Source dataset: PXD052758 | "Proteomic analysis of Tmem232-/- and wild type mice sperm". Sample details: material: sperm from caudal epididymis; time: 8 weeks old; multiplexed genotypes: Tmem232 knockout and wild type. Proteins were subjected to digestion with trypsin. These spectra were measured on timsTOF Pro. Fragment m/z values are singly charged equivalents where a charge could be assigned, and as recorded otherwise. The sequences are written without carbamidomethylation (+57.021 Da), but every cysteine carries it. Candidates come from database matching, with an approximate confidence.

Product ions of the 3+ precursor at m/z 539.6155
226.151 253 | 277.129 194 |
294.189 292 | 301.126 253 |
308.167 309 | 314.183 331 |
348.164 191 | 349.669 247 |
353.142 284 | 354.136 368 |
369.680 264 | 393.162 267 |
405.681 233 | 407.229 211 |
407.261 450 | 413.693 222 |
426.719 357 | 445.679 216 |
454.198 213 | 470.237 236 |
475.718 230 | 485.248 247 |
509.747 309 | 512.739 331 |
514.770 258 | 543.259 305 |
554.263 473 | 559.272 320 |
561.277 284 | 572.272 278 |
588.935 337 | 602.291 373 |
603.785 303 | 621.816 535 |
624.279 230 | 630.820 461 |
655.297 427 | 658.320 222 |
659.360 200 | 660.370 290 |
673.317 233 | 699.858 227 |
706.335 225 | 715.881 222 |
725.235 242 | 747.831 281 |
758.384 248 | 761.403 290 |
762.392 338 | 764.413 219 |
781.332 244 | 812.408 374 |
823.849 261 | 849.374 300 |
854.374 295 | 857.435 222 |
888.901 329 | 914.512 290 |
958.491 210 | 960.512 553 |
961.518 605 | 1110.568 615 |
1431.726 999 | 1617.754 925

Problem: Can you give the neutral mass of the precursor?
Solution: 1615.825 Da. Working: subtract the proton mass 1.00728 from the m/z, then multiply by 3.

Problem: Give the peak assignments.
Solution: 407.26 y3, 659.36 y5, 960.51 y8, 630.82 y10^2, 715.88 y12^2, 758.38 b7, 857.44 b8, 958.49 b9, 621.82 y10-18^2, 961.52 y8 13C

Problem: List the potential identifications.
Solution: SVGIHYTVTHDLFK
Estimated probability: 0.99
Alternatives: n/a

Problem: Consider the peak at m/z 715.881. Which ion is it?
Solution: The ion y12^2 accounts for m/z 715.881: the last 12 residues (GIHYTVTHDLFK), charge 2+.

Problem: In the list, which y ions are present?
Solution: y3, y5, y8, y10 and y12.

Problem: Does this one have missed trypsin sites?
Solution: Missed sites: 0.